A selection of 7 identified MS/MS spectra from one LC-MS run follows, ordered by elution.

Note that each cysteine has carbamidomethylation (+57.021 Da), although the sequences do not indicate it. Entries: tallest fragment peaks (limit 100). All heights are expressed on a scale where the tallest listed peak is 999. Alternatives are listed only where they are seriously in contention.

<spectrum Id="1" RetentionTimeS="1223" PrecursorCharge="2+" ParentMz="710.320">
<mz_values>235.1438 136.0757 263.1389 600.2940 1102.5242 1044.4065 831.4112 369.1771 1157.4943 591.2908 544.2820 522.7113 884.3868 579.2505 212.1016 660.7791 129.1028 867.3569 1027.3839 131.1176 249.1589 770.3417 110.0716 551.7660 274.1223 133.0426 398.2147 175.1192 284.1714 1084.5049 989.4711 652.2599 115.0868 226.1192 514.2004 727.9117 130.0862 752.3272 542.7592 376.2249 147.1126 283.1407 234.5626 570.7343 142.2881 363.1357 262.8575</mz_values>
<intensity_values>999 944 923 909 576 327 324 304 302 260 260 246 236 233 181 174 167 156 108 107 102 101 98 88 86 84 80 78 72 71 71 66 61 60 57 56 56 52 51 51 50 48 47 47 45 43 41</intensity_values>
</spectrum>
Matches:
1. VYLCNQDENHK, 99%
Protein's organism: Homo sapiens | Stretches of unproven order: Q6-E8
Peak identities: 147.1126 is y1 | 284.1714 is y2 | 398.2147 is y3 | 770.3417 is y6 | 884.3868 is y7 | 1044.4065 is y8 | 522.7113 is y8^2 | 1157.4943 is y9 | 579.2505 is y9^2 | 660.7791 is y10^2 | 263.1389 is b2 | 376.2249 is b3 | 129.1028 is y1-H2O | 130.0862 is y1-NH3 | 752.3272 is y6-H2O | 867.3569 is y7-NH3 | 1027.3839 is y8-NH3 | 514.2004 is y8-NH3^2 | 570.7343 is y9-NH3^2 | 235.1438 is a2 | 274.1223 is internal-LC | 110.0716 is Imm-H | 133.0426 is Imm-C(cam) | 136.0757 is Imm-Y

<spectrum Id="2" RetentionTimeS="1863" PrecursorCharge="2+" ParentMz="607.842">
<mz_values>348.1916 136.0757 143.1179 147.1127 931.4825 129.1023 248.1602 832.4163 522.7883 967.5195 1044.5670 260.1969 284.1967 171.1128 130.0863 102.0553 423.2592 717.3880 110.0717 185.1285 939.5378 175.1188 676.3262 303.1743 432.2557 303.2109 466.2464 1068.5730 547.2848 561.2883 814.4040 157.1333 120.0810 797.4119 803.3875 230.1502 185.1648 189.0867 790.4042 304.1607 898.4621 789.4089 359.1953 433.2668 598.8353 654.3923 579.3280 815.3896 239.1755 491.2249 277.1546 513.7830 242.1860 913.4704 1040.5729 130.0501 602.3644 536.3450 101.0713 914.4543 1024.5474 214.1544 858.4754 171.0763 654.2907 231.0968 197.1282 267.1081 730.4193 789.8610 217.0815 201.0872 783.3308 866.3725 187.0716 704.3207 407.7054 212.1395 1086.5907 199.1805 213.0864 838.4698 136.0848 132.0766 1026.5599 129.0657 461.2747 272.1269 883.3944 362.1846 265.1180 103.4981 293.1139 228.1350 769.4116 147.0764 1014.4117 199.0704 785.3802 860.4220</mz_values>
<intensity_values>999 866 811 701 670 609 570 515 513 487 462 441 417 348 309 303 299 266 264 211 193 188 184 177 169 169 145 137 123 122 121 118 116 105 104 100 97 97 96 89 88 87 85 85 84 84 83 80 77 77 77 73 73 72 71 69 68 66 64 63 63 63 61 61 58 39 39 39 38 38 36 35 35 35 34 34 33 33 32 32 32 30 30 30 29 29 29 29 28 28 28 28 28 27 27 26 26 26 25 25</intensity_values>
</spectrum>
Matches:
1. GLLVDRPSETK, 99%
Protein's organism: Homo sapiens | Stretches of unproven order: P7-S8
Peak identities: 147.1127 is y1 | 248.1602 is y2 | 561.2883 is y5 | 717.3880 is y6 | 359.1953 is y6^2 | 832.4163 is y7 | 931.4825 is y8 | 466.2464 is y8^2 | 1044.5670 is y9 | 522.7883 is y9^2 | 579.3280 is y10^2 | 171.1128 is b2 | 284.1967 is b3 | 654.3923 is b6 | 838.4698 is b8 | 967.5195 is b9 | 1068.5730 is b10 | 129.1023 is y1-H2O | 130.0863 is y1-NH3 | 230.1502 is y2-H2O | 814.4040 is y7-H2O | 815.3896 is y7-NH3 | 407.7054 is y7-H2O^2 | 913.4704 is y8-H2O | 914.4543 is y8-NH3 | 1026.5599 is y9-H2O | 513.7830 is y9-H2O^2 | 143.1179 is a2 | 1040.5729 is a10 | 598.8353 is parent-H2O^2 | 189.0867 is internal-SE-CO | 199.0704 is internal-SE-H2O | 213.0864 is internal-ET-H2O | 217.0815 is internal-SE | 231.0968 is internal-ET | 102.0553 is Imm-E

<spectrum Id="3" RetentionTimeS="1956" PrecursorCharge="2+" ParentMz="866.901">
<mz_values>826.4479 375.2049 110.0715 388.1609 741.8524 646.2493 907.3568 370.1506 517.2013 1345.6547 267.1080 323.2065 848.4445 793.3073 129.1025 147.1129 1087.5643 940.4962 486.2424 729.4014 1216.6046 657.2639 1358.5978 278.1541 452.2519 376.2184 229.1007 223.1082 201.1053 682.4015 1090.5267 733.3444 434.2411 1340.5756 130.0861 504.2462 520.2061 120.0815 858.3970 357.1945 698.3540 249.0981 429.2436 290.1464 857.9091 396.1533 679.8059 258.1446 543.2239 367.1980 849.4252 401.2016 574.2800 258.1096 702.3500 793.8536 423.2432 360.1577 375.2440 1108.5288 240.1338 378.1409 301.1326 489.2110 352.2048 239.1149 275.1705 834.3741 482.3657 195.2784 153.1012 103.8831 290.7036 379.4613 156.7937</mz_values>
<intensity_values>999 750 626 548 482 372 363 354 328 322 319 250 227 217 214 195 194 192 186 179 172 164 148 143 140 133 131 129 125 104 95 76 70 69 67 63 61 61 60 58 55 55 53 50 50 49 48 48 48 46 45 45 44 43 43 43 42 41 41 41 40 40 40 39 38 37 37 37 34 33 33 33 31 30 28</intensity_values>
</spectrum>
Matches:
1. SYHEEFNPPKEPMK, 99%
Protein's organism: Homo sapiens | Stretches of unproven order: S1-Y2, P9-K10
Peak identities: 147.1129 is y1 | 278.1541 is y2 | 375.2049 is y3 | 504.2462 is y4 | 729.4014 is y6 | 826.4479 is y7 | 940.4962 is y8 | 1087.5643 is y9 | 1216.6046 is y10 | 1345.6547 is y11 | 741.8524 is y12^2 | 388.1609 is b3 | 517.2013 is b4 | 646.2493 is b5 | 793.3073 is b6 | 907.3568 is b7 | 1358.5978 is b11 | 679.8059 is b11^2 | 793.8536 is b13^2 | 129.1025 is y1-H2O | 130.0861 is y1-NH3 | 357.1945 is y3-H2O | 486.2424 is y4-H2O | 733.3444 is y12-NH3^2 | 370.1506 is b3-H2O | 1340.5756 is b11-H2O | 223.1082 is a2 | 489.2110 is a4 | 857.9091 is parent-H2O^2 | 858.3970 is parent-NH3^2 | 201.1053 is internal-PM-CO | 229.1007 is internal-PM | 239.1149 is internal-HE-CO | 240.1338 is internal-KE-H2O | 249.0981 is internal-HE-H2O | 258.1446 is internal-KE | 267.1080 is internal-HE | 323.2065 is internal-PPK | 378.1409 is internal-HEE-H2O | 396.1533 is internal-HEE | 452.2519 is internal-PPKE | 520.2061 is internal-EEFN | 543.2239 is internal-HEEF | 110.0715 is Imm-H | 120.0815 is Imm-F

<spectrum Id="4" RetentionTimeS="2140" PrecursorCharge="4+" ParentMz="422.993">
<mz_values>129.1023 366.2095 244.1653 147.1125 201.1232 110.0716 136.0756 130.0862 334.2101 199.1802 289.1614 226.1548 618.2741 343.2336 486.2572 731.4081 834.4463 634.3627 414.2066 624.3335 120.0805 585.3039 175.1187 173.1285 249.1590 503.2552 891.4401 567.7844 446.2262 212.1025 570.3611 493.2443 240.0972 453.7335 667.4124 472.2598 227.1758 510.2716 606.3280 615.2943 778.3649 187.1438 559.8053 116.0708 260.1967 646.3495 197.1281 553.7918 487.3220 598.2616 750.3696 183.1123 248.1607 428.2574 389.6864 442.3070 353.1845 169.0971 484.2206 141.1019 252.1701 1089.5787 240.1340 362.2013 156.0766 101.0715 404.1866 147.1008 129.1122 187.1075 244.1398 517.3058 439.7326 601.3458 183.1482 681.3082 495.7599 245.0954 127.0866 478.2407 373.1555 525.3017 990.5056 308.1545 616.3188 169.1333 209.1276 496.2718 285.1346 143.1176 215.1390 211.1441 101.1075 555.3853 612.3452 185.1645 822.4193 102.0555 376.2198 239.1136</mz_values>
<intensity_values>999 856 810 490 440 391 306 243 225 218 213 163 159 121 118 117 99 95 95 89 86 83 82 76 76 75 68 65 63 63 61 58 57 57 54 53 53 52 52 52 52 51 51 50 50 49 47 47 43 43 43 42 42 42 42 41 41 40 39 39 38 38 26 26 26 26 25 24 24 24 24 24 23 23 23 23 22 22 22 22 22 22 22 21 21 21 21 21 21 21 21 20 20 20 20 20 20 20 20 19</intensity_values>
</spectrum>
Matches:
1. DIKPAATHHYLVVPK, 99%
Protein's organism: Homo sapiens | Stretches of unproven order: D1-A5, A6-H8
Peak identities: 147.1125 is y1 | 244.1653 is y2 | 343.2336 is y3 | 555.3853 is y5 | 428.2574 is y7^2 | 525.3017 is b5 | 834.4463 is b8 | 486.2572 is b9^2 | 567.7844 is b10^2 | 624.3335 is b11^2 | 129.1023 is y1-H2O | 130.0862 is y1-NH3 | 226.1548 is y2-H2O | 201.1232 is a2 | 240.1340 is internal-PAA | 376.2198 is internal-YLV | 478.2407 is internal-PAATH | 101.1075 is Imm-K | 110.0716 is Imm-H | 136.0756 is Imm-Y

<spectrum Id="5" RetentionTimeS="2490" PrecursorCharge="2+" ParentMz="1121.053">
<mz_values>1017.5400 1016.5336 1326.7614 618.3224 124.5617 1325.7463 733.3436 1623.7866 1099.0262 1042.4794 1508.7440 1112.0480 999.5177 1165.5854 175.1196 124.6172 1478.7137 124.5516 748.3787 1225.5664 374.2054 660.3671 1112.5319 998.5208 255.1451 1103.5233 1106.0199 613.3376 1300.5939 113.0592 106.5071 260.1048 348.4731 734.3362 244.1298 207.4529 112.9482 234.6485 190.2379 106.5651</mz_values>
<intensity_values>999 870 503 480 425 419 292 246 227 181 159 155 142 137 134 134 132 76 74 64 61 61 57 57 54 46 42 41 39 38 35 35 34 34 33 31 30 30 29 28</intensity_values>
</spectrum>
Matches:
1. VCTTAGGVPVTRPPDDSTSAPR, 90%
Protein's organism: Homo sapiens | Stretches of unproven order: V1-C2, T3-V8, P9-R12, P13-D15, S17-P21
Peak identities: 175.1196 is y1 | 618.3224 is y6 | 733.3436 is y7 | 1042.4794 is y10 | 748.3787 is y14^2 | 260.1048 is b2 | 1508.7440 is b15 | 1623.7866 is b16 | 255.1451 is y2-NH3 | 1478.7137 is y14-NH3 | 1112.0480 is parent-H2O^2 | 1112.5319 is parent-NH3^2

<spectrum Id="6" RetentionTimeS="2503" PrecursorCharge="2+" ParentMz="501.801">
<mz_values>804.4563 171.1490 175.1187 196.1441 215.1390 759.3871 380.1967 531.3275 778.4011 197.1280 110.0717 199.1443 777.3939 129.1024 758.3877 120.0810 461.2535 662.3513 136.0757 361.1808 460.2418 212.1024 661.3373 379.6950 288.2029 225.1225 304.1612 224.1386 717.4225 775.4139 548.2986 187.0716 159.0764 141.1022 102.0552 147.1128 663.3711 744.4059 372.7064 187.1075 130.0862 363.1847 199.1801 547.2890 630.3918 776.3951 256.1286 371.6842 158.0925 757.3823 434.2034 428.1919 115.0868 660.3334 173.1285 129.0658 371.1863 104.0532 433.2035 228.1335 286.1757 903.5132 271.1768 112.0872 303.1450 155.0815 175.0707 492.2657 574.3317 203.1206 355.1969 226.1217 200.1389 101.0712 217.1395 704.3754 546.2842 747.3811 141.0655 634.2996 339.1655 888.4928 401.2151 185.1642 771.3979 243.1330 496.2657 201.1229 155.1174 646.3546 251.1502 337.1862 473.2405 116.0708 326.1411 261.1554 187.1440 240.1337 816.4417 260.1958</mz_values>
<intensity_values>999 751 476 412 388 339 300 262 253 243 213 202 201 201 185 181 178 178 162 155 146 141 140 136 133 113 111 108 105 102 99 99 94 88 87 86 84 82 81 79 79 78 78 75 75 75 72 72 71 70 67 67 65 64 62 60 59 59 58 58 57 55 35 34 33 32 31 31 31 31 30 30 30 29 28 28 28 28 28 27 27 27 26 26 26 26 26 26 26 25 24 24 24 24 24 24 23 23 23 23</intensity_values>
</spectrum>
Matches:
1. VVSSVATALR, 99%
Protein's organism: Homo sapiens | Stretches of unproven order: A6-A8
Peak identities: 175.1187 is y1 | 288.2029 is y2 | 531.3275 is y5 | 630.3918 is y6 | 717.4225 is y7 | 804.4563 is y8 | 199.1443 is b2 | 286.1757 is b3 | 158.0925 is y1-NH3 | 271.1768 is y2-NH3 | 355.1969 is b4-H2O | 171.1490 is a2 | 112.0872 is Imm-R-NH3

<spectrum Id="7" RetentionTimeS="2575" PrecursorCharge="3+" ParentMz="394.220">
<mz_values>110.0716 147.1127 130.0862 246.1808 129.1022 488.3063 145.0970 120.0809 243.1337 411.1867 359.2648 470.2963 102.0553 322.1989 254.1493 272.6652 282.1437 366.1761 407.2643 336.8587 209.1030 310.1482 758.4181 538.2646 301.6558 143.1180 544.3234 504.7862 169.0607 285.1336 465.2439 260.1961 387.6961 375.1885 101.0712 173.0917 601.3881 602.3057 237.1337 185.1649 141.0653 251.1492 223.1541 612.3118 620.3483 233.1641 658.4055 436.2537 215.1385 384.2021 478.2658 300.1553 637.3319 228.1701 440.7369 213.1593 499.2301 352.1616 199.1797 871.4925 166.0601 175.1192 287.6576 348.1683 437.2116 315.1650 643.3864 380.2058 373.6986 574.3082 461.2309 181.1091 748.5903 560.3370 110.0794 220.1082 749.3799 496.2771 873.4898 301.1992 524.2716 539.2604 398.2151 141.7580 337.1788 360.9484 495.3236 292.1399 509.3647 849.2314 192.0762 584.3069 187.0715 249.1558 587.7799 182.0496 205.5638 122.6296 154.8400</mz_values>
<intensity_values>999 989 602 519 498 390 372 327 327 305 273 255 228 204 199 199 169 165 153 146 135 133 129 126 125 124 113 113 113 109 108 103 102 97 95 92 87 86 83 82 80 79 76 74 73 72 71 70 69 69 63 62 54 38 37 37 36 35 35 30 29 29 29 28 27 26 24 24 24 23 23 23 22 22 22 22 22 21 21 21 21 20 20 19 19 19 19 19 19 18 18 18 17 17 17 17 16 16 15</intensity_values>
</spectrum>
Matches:
1. TAHIDVHFLK, 99%
Protein's organism: Homo sapiens | Stretches of unproven order: T1-A2
Peak identities: 147.1127 is y1 | 260.1961 is y2 | 407.2643 is y3 | 544.3234 is y4 | 272.6652 is y4^2 | 643.3864 is y5 | 322.1989 is y5^2 | 758.4181 is y6 | 871.4925 is y7 | 436.2537 is y7^2 | 504.7862 is y8^2 | 336.8587 is y8^3 | 173.0917 is b2 | 310.1482 is b3 | 538.2646 is b5 | 637.3319 is b6 | 387.6961 is b7^2 | 461.2309 is b8^2 | 129.1022 is y1-H2O | 130.0862 is y1-NH3 | 292.1399 is b3-H2O | 145.0970 is a2 | 181.1091 is internal-AH-CO | 209.1030 is internal-AH | 223.1541 is internal-HI-CO | 237.1337 is internal-VH | 251.1492 is internal-HI | 285.1336 is internal-HF | 352.1616 is internal-DVH | 366.1761 is internal-HID | 384.2021 is internal-VHF | 398.2151 is internal-HFL | 437.2116 is internal-AHID | 465.2439 is internal-HIDV | 499.2301 is internal-DVHF | 110.0716 is Imm-H | 120.0809 is Imm-F

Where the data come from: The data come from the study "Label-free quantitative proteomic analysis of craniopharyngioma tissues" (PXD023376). The analysed material came from Homo sapiens. Sample conditions: material: tumor tissue; clinical group: papillary craniopharyngioma. The protease used was trypsin. Spectra were recorded on Q Exactive Plus using HCD fragmentation.